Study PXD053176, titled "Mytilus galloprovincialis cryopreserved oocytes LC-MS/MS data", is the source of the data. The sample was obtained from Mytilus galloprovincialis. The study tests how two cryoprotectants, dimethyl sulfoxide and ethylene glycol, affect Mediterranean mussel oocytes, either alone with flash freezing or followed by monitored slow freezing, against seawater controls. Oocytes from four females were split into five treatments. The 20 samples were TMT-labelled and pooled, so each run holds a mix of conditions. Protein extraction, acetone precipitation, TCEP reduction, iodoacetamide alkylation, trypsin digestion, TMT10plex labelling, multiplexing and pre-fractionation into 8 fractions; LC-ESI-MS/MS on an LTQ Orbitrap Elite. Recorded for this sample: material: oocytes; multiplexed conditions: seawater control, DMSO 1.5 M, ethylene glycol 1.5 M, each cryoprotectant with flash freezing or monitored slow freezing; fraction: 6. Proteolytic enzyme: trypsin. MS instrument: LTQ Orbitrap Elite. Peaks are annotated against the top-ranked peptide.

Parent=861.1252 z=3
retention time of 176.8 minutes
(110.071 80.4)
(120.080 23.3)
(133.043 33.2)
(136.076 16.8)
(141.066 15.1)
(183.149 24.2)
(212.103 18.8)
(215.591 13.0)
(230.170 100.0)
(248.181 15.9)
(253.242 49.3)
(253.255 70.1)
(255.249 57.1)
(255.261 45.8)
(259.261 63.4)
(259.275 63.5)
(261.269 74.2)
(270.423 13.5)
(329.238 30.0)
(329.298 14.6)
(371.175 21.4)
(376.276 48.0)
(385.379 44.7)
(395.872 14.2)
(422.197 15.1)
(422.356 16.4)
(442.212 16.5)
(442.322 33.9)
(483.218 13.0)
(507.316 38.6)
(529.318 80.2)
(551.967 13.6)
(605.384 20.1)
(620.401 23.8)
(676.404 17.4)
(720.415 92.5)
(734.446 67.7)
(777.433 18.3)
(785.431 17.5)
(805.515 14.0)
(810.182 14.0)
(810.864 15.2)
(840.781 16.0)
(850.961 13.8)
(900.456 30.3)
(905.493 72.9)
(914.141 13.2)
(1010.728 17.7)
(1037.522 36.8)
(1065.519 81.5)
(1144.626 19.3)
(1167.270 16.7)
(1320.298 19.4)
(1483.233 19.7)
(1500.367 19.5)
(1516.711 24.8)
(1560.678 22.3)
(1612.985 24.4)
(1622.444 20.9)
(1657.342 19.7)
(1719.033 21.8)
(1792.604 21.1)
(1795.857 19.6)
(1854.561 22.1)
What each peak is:
y1 +K[+229.1629]	376.28
y2 +M	507.32
y3 +L	620.40
y4 +N	734.45
b1 +[+229.1629]-V	329.24
b2 +L	442.32
b3 +Y	605.38
b4 +D	720.42
b5 +G	777.43
b6 +Q	905.49
b7 +C[+57.0215]	1065.52
y7-H2O^2+	529.32
a7	1037.52
int. C[+57.0215]PI	371.18
int. PIC[+57.0215]A	442.21
immonium C(cam)	133.04
immonium Y	136.08
cleaved tag	230.17
What it could be:
* [+229.1629]-VLYDGQC[+57.0215]PIC[+57.0215]AVEINLMK[+229.1629] [firm, 99%]
Modified residues: a TMT 6/10/11-plex tag on the N-terminus, carbamidomethylation on C7, carbamidomethylation on C10 and a TMT 6/10/11-plex tag on K18
Monoisotopic mass: 2580.3520 Da
Mass error: +0.7 ppm
Matched intensity: 41%
Source protein: DUF393 domain-containing protein (MGAL_10B057437, A0A8B6EJ88)
Residues whose order the peaks leave open: P8-I14